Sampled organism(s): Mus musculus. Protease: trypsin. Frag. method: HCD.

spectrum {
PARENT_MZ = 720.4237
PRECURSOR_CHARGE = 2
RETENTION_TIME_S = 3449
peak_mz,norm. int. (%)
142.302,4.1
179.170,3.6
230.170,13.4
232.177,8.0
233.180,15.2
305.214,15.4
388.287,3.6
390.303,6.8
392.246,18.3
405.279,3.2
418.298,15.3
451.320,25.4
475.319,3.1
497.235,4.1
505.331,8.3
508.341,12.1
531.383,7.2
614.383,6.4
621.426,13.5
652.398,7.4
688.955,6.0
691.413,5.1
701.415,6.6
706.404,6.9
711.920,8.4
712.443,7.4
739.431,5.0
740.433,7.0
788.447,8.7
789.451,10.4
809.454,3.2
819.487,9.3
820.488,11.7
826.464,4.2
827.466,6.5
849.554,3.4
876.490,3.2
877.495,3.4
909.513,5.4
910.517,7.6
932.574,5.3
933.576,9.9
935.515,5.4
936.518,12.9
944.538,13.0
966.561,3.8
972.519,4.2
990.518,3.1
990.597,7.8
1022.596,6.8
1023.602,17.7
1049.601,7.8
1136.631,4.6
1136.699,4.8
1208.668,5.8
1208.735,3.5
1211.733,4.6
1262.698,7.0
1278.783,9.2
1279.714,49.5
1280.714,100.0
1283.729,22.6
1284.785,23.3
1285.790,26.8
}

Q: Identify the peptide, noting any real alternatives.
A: [+304.2071]-SIFSSYK[+304.2071]
ID confidence: 99%

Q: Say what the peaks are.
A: 451.320 y1, 392.246 b1, 305.214 cleaved tag, 788.447 y4, 505.331 b2, 652.398 b3, 701.415 y3, 614.383 y2, 935.515 y5, 739.431 b4, 826.464 b5

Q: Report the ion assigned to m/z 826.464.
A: The ion observed at m/z 826.464 is b5. It represents the first 5 residues (SIFSS), charge 1+.

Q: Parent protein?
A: Importin-5 (Ipo5, Q8BKC5), residues 848 to 854.

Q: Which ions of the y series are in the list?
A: y1, y2, y3, y4 and y5.